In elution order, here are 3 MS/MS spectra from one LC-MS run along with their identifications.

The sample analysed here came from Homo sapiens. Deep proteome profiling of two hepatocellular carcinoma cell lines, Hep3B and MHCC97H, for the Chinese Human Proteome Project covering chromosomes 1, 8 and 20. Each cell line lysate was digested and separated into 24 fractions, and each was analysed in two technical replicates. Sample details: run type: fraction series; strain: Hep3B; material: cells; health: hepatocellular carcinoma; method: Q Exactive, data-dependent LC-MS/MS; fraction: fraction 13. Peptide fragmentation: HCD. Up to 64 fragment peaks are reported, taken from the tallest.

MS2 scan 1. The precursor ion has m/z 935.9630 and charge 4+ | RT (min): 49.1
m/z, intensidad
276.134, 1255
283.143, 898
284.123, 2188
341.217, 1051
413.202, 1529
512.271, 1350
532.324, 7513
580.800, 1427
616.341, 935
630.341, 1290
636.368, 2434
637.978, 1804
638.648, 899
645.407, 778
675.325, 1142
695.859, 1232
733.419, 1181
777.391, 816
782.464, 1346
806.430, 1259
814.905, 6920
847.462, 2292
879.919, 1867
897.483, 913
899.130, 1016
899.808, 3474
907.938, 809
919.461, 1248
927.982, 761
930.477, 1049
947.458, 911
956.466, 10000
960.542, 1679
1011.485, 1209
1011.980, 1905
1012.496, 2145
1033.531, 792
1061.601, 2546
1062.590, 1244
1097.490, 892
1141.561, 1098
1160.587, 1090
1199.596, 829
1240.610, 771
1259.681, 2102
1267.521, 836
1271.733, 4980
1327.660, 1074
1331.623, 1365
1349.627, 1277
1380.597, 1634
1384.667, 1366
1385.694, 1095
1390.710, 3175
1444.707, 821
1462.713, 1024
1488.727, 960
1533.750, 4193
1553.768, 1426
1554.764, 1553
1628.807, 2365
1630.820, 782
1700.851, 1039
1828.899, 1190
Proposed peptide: LNLLQSHPQEVMYFQPGEPFGSVEDDHIPFLR as its M+1 isotope 90%
Theoretical neutral mass: 3738.8141 Da; Bond coverage: 16 of 31; Protein match: Glutaminyl-peptide cyclotransferase-like protein (QPCTL, Q9NXS2); Order not fixed by the main ion series: L1-L3, L4-E10, G17-E18, P19-F20, S22-V23, E24-D25, P29-R32
Peak identities:
- 532.324: y(4)
- 645.407: y(5)
- 782.464: y(6)
- 897.483: y(7)
- 1141.561: y(9)
- 1327.660: y(11)
- 1384.667: y(12)
- 1628.807: y(14)
- 814.905: y(14)++
- 907.938: y(16)++
- 956.466: y(17)++
- 637.978: y(17)+++
- 341.217: b(3)
- 580.800: b(10)++
- 1259.681: b(11)
- 630.341: b(11)++
- 1390.710: b(12)
- 695.859: b(12)++
- 1553.768: b(13)
- 777.391: b(13)++
- 1700.851: b(14)
- 1828.899: b(15)
- 947.458: y(17)-H2O++
- 1011.485: y(18)-H2O++
- 1011.980: y(18)-NH3++
- 276.134: internal FQ
- 284.123: internal PGE
- 1554.764: b(13) isotope

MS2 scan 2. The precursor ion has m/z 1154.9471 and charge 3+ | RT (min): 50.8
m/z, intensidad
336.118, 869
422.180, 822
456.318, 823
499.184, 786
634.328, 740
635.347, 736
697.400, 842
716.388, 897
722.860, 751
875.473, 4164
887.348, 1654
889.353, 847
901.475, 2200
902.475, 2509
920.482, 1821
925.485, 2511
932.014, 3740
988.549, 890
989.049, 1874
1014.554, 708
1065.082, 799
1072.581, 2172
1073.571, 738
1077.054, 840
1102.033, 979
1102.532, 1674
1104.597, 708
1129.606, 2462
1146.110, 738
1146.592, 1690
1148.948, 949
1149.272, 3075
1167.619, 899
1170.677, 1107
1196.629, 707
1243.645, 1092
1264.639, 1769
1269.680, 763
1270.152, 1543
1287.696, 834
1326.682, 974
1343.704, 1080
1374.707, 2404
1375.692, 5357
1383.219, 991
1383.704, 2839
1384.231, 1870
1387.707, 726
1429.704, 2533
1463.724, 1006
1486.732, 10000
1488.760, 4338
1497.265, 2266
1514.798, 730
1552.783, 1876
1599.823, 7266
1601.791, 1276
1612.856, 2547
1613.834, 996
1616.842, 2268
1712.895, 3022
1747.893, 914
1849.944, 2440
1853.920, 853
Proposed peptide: KNVQNINLFVVDEVHLIGGENGPVLEVIC(+57.02)SR as its M+1 isotope 90%
Theoretical neutral mass: 3460.8137 Da; Bond coverage: 13 of 30; Protein match: U5 small nuclear ribonucleoprotein 200 kDa helicase (SNRNP200, O75643); Order not fixed by the main ion series: K1-I6, N7-L8, F9-V10, V11-V14, G19-E20, P23-E26, V27-I28, C29-R31
Peak identities:
- 422.180: y(3)
- 634.328: y(5)
- 1072.581: y(9)
- 1129.606: y(10)
- 1243.645: y(11)
- 1429.704: y(13)
- 1486.732: y(14)
- 1599.823: y(15)
- 1712.895: y(16)
- 1849.944: y(17)
- 925.485: y(17)++
- 1146.592: y(21)++
- 1269.680: y(23)++
- 1383.219: y(25)++
- 697.400: b(6)
- 1170.677: b(10)
- 1612.856: b(14)
- 875.473: b(15)++
- 932.014: b(16)++
- 988.549: b(17)++
- 1374.707: y(25)-NH3++
- 1148.948: precursor-NH3+++
- 989.049: b(17)++ isotope

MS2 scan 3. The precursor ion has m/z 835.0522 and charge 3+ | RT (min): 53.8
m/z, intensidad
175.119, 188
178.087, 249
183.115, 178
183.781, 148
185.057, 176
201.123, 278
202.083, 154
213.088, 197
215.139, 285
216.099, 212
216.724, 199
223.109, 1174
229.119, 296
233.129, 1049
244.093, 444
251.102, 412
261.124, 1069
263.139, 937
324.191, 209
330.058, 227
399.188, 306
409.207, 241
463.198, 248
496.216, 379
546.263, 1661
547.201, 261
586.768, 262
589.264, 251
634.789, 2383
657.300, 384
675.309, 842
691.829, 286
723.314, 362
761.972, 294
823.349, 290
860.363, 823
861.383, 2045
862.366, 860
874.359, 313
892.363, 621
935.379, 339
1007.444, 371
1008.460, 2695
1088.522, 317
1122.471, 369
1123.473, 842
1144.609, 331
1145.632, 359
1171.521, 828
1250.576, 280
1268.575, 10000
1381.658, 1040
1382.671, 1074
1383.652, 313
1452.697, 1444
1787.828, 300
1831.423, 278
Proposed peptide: (+42.01)-YSNEDTLSVALPYFWEHFDK 90%
Theoretical neutral mass: 2502.1380 Da; Mass error: -1.3 ppm; Bond coverage: 9 of 19; Protein match: Elongation factor 1-gamma (EEF1G, P26641); Order not fixed by the main ion series: Y1-V9, F18-K20
Peak identities:
- 409.207: y(3)
- 546.263: y(4)
- 675.309: y(5)
- 861.383: y(6)
- 1008.460: y(7)
- 1171.521: y(8)
- 1268.575: y(9)
- 634.789: y(9)++
- 1381.658: y(10)
- 1452.697: y(11)
- 657.300: y(5)-H2O
- 496.216: y(7)-NH3++
- 1250.576: y(9)-H2O
- 178.087: a(1)
- 201.123: internal LS
- 202.083: internal SN
- 215.139: internal TL
- 216.099: internal NE-CO
- 233.129: internal PY-CO
- 244.093: internal NE
- 261.124: internal PY
- 463.198: internal FWE
- 723.314: internal PYFWE
- 1382.671: y(10) isotope